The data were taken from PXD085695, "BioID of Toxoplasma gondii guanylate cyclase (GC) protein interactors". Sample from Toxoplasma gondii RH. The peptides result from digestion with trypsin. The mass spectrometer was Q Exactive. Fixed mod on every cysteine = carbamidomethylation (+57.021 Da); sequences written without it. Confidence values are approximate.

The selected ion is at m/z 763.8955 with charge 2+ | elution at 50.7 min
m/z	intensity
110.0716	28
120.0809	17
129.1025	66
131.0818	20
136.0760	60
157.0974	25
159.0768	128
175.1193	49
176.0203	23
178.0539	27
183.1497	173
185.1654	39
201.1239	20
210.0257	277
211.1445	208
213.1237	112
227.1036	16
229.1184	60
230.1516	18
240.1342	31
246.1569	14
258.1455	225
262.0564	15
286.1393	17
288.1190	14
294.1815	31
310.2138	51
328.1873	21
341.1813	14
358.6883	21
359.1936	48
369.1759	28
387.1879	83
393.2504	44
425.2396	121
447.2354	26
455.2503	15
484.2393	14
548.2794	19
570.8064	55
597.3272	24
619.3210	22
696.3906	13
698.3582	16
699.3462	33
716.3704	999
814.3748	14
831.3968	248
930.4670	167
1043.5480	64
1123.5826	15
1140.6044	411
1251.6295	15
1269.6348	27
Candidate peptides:
  TGVEPLVDPATNSAR (confidence 99%)
Modifications: none
Theoretical neutral mass: 1525.7736 Da
Intensity explained: 84%
Bonds covered: 12 of 14
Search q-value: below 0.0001
Residues whose order the peaks leave open: T1-G2, N12-S13
Interpreted peaks:
ion	m/z
int(GV-CO)	129.10
a2	131.08
int(GV)	157.10
b2	159.08
y1	175.12
int(PL-CO)	183.15
int(VE-CO)	201.12
int(PL)	211.14
int(EP)	227.10
int(VE)	229.12
a3	230.15
b3-H2O	240.13
y2	246.16
b3	258.15
int(GVE)	286.14
int(PLV)	310.21
int(LVD)	328.19
y7++	358.69
a4	359.19
b4-H2O	369.18
b4	387.19
int(PLVD)	425.24
y4	447.24
b5	484.24
y5	548.28
y11++	570.81
b6	597.33
y6	619.32
b7	696.39
y7-H2O	698.36
y7-NH3	699.35
y7	716.37
y8-NH3	814.37
y8	831.40
y9	930.47
y10	1043.55
y11-NH3	1123.58
y11	1140.60
y12-H2O	1251.63
y12	1269.63